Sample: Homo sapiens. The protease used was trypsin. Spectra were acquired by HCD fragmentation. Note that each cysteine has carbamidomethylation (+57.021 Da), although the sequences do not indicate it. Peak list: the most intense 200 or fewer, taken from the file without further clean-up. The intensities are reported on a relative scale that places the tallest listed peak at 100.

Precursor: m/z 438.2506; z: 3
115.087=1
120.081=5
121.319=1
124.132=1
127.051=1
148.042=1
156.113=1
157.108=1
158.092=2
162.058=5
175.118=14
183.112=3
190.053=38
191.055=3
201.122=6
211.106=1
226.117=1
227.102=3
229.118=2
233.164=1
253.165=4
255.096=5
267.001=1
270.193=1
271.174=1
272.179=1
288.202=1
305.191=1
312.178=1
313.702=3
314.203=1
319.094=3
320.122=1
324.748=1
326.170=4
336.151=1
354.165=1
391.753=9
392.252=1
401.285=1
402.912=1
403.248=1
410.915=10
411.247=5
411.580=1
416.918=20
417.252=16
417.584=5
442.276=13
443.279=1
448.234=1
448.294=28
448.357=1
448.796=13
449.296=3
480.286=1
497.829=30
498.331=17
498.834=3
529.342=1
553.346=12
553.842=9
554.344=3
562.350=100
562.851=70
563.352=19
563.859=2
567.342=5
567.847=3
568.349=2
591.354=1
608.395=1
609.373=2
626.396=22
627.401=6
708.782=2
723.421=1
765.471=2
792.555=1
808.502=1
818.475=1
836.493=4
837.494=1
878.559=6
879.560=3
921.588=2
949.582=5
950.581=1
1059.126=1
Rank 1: [Acetyl]-M[Oxidation]EVLRPQLIR (prob. 0.99)
Mods: acetylation on the N-terminus and oxidation on M1
Calculated monoisotopic mass: 1311.7333 Da
Matched intensity: 84%
Source protein: Activating signal cointegrator 1 complex subunit 1 (ASCC1, Q8N9N2)
Location: 1-10
Protein's organism: Homo sapiens
Neutral mass: 1311.730 Da
Order not fixed by the main ion series: none
Fragment matches:
y1-H2O+	157.108
y1-NH3+	158.092
a1+	162.058
y1+	175.118
b1+	190.053
b1+ iso1	191.055
int EV-CO	201.122
int EV-H2O	211.106
int PQ	226.117
int EV	229.118
b2-CH4SO+	255.096
y2-H2O+	270.193
y2-NH3+	271.174
y2-NH3+ iso1	272.179
y2+	288.202
y5-NH3++	305.191
y5++	313.702
y5++ iso1	314.203
b2+	319.094
b3-CH4SO+	354.165
y6++	391.753
y6++ iso1	392.252
y3+	401.285
prec-CH4SO+++	416.918
prec-CH4SO+++ iso1	417.252
prec-CH4SO+++ iso2	417.584
y7++	448.294
y7++ iso1	448.796
y7++ iso2	449.296
y8++	497.829
y8++ iso1	498.331
y8++ iso2	498.834
y4+	529.342
y9-H2O++	553.346
y9-H2O++ iso1	553.842
y9-H2O++ iso2	554.344
y9++	562.350
y9++ iso1	562.851
y9++ iso2	563.352
y9++ iso3	563.859
y5-NH3+	609.373
y5+	626.396
y5+ iso1	627.401
y6-NH3+	765.471
y7-NH3+	878.559
y7-NH3+ iso1	879.560